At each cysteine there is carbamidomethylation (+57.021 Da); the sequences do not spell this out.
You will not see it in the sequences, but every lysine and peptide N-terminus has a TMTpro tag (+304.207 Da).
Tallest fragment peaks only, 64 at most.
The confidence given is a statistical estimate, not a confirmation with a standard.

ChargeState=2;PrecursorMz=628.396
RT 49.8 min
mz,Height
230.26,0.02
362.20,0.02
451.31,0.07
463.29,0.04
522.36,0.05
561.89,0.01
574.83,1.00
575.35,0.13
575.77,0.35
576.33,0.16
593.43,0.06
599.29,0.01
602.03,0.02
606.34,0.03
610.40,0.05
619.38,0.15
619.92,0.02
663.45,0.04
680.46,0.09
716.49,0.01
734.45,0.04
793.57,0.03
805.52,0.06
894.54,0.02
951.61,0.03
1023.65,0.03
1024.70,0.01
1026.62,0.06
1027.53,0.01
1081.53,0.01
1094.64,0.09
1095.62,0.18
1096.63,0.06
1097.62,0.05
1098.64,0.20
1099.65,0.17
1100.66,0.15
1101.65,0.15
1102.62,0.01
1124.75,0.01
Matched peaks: 451.31: y1; 522.36: y2; 593.43: y3; 680.46: y4; 793.57: y5; 894.54: y6; 362.20: b1; 463.29: b2; 576.33: b3; 734.45: b5; 805.52: b6; 575.35: y3-H2O; 716.49: b5-H2O; 619.38: precursor-H2O^2
Potential peptides:
#1 GTLSAAK: near certain, 99%
Calculated monoisotopic mass: 1254.7793 Da | Share of listed intensity explained: 26% | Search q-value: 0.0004 | Organism: Streptomyces formicae | Precursor neutral mass: 1254.777 Da

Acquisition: Organism: Streptomyces formicae. Conditions of this sample: material: whole-cell biomass; medium: SFM agar; time: 5 days growth. Protein digestion was performed with trypsin. Recorded with CID fragmentation (instrument: Orbitrap Eclipse). Low-resolution MS/MS; allow 0.5 m/z on fragment masses.